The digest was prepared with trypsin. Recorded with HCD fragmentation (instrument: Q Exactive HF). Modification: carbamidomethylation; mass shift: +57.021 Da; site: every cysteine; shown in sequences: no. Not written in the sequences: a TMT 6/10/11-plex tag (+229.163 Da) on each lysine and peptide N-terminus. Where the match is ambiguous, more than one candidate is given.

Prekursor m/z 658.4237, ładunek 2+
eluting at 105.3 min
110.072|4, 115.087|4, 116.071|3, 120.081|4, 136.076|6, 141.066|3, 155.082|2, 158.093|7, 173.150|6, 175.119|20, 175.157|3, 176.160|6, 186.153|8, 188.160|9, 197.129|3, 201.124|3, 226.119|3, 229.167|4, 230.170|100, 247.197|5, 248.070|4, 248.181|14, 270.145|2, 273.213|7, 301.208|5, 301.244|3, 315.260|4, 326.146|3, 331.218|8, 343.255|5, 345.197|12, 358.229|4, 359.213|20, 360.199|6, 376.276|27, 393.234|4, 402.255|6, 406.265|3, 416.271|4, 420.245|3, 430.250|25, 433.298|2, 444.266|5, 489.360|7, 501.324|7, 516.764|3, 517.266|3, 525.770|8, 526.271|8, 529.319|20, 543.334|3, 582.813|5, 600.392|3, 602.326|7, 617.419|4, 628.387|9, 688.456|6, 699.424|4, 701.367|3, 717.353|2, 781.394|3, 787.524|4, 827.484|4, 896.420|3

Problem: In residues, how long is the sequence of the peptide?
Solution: The peptide is 8 residues long.

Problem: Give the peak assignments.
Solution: intact tag at 230.170; a1 at 331.218; b1 at 359.213; y1 at 376.276; a2 at 402.255; b2 at 430.250; y2 at 489.360; a3 at 501.324; b3 at 529.319; y3-NH3 at 600.392; y3 at 617.419; b4 at 628.387; y4 at 688.456; b5 at 699.424; y5 at 787.524; b6 at 827.484

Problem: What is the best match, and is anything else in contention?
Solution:
1. EAVVAQLK, probability 0.99